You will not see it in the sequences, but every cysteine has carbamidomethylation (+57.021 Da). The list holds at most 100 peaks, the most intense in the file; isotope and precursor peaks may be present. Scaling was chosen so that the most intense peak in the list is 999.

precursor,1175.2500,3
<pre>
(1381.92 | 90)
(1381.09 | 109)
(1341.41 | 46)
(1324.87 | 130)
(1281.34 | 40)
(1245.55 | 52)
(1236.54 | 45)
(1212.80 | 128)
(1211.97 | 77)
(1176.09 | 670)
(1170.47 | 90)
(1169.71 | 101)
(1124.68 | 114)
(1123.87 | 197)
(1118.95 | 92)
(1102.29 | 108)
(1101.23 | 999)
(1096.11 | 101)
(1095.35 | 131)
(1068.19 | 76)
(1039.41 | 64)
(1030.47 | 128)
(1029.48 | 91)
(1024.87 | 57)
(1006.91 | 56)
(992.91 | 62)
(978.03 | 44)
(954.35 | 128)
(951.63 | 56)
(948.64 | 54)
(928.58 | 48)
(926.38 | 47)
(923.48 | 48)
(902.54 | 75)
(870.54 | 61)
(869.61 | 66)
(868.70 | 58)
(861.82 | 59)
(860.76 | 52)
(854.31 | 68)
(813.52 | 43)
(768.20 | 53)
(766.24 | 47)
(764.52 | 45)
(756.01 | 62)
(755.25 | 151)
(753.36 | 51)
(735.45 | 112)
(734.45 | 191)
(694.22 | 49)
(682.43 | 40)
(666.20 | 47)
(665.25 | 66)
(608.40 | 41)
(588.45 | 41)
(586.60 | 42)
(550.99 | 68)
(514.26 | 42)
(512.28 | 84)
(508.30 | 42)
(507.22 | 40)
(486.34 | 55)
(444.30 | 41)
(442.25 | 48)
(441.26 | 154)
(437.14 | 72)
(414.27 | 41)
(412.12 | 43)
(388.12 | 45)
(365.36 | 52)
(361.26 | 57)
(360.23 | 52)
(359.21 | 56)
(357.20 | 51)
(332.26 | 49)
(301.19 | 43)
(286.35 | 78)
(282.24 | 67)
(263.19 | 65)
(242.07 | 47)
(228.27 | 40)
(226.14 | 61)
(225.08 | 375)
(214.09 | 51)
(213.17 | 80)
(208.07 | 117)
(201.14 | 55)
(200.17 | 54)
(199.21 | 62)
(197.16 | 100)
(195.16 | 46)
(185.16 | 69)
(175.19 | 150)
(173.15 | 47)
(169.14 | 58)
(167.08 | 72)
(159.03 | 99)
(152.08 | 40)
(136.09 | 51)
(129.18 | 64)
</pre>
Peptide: SHPDLDVNSHGLTLWDLDREFKVDGFAGVQR [strong, 90%]
Elemental formula: C156H235N45O49
Calculated monoisotopic mass: 3522.7280 Da
Precursor error: +0.0 ppm
Intensity explained: 20%
Cleavages seen: 8 of 30
Organism: Mycolicibacterium smegmatis
Annotated peaks:
imm(W)	159.03
y1	175.19
a2	197.16
b2	225.08
b4	437.14
y4-H2O	441.26
y5-H2O	512.28
b6	665.25
y7	734.45
y7 13C	735.45
y13++	755.25
b7	764.52
y9	948.64
y24++	1381.09

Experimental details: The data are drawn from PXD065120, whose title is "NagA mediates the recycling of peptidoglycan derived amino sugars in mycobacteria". The biological source of the sample is Mycolicibacterium smegmatis. Sample details: material: whole cells; medium: Middlebrook 7H9; time: mid-exponential phase (OD600 0.8); genotype: wild type. enzyme=trypsin. Acquired on Orbitrap Fusion. The fragment scans are low resolution (about ±0.5 m/z).